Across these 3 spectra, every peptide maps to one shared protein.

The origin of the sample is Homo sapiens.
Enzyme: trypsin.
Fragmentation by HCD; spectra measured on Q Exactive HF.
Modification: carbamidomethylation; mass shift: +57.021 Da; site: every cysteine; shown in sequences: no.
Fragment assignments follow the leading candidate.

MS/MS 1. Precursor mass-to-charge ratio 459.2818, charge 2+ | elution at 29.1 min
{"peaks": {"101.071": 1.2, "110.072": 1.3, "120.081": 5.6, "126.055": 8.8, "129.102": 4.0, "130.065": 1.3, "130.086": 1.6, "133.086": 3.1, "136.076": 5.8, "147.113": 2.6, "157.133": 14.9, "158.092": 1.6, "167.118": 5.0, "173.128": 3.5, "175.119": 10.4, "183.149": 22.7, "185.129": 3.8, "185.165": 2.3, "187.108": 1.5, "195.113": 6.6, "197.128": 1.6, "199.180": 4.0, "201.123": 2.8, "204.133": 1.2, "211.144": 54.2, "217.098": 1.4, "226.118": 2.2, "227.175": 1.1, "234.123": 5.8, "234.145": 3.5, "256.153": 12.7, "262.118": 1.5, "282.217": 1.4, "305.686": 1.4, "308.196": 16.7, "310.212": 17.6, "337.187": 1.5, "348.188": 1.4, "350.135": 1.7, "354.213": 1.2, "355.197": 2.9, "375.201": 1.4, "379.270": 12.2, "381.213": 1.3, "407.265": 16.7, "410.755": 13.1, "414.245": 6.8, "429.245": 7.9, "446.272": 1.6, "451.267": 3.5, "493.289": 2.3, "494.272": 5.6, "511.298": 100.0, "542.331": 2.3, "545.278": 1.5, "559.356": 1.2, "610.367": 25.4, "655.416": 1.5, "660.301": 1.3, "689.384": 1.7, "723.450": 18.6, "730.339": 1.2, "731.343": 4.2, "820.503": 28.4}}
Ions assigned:
  175.119 y1+
  414.245 y4+
  511.298 y5+
  256.153 y5++
  610.367 y6+
  305.686 y6++
  723.450 y7+
  820.503 y8+
  410.755 y8++
  195.113 b2+
  308.196 b3+
  407.265 b4+
  158.092 y1-NH3+
  494.272 y5-NH3+
  167.118 a2+
  379.270 a4+
  183.149 internal-PL-CO
  197.128 internal-VP
  211.144 internal-PL
  310.212 internal-PLV
  337.187 internal-PPAA
Putative peptide: PPLVPPAAR
Match probability: 99%

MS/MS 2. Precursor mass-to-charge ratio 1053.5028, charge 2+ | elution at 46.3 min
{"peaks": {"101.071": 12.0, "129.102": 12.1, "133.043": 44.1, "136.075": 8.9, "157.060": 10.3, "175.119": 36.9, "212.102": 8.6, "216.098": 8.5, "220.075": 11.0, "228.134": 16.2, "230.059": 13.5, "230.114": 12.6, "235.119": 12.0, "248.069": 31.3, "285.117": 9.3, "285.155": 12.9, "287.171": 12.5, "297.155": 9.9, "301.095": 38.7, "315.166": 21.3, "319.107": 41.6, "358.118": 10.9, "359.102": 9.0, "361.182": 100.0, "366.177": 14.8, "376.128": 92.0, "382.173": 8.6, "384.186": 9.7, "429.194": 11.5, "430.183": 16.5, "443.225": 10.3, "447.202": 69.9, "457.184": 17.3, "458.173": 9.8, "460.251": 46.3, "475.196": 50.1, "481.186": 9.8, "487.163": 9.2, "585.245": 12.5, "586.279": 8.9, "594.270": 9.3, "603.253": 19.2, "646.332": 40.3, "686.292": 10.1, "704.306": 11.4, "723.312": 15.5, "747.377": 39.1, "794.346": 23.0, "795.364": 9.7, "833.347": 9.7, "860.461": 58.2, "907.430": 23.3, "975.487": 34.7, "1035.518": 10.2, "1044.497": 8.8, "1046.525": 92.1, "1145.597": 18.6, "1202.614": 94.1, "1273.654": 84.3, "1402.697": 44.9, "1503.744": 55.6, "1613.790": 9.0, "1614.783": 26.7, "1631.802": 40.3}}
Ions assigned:
  175.119 y1+
  361.182 y3+
  460.251 y4+
  646.332 y5+
  747.377 y6+
  860.461 y7+
  975.487 y8+
  1046.525 y9+
  1145.597 y10+
  1202.614 y11+
  1273.654 y12+
  1402.697 y13+
  1503.744 y14+
  1631.802 y15+
  248.069 b2+
  319.107 b3+
  376.128 b4+
  475.196 b5+
  603.253 b6+
  704.306 b7+
  833.347 b8+
  443.225 y4-NH3+
  1613.790 y15-H2O+
  1614.783 y15-NH3+
  230.059 b2-H2O+
  301.095 b3-H2O+
  358.118 b4-H2O+
  457.184 b5-H2O+
  585.245 b6-H2O+
  686.292 b7-H2O+
  133.043 a1+
  220.075 a2+
  447.202 a5+
  1044.497 precursor-H2O++
  212.102 internal-QT-H2O
  216.098 internal-SAG
  228.134 internal-VQ
  230.114 internal-QT
  285.155 internal-GVQ
  315.166 internal-SAGV
  101.071 imm Q
Putative peptide: CSAGVQTEAGVADLTWVGER
Match probability: 99%

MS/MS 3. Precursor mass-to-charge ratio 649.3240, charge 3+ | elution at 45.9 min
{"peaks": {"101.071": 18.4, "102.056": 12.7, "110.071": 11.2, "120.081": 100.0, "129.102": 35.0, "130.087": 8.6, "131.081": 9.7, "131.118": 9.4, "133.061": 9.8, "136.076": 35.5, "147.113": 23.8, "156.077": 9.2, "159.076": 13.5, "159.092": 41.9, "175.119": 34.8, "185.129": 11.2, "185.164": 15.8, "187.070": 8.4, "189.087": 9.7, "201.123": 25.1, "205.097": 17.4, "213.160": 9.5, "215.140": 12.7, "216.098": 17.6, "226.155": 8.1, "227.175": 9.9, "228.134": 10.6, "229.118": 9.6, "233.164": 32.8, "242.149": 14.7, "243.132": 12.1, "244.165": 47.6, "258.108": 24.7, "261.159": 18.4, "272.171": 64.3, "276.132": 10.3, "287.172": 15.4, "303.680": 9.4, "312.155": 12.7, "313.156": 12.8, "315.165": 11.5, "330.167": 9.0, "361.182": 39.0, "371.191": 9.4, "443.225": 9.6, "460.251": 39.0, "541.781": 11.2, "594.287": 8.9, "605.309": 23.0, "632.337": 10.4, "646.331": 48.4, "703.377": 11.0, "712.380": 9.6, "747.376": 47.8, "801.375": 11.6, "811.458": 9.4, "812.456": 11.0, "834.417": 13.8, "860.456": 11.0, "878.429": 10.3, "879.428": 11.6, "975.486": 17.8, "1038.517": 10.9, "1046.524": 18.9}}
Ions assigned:
  175.119 y1+
  361.182 y3+
  460.251 y4+
  646.331 y5+
  747.376 y6+
  860.456 y7+
  975.486 y8+
  1046.524 y9+
  159.076 b2+
  216.098 b3+
  315.165 b4+
  443.225 b5+
  801.375 b9+
  131.081 a2+
  287.172 a4+
  228.134 internal-AGV
  258.108 internal-EAG
  312.155 internal-DLT-H2O
  330.167 internal-DLT
  101.071 imm Q
  102.056 imm E
  159.092 imm W
Putative peptide: SAGVQTEAGVADLTWVGER
Match probability: 99%

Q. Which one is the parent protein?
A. Methylosome protein WDR77 (WDR77, Q9BQA1).

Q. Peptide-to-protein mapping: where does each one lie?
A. PPLVPPAAR (7-15), CSAGVQTEAGVADLTWVGER (73-92), SAGVQTEAGVADLTWVGER (74-92).

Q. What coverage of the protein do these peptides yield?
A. 8% of the protein: 29 of 342 residues.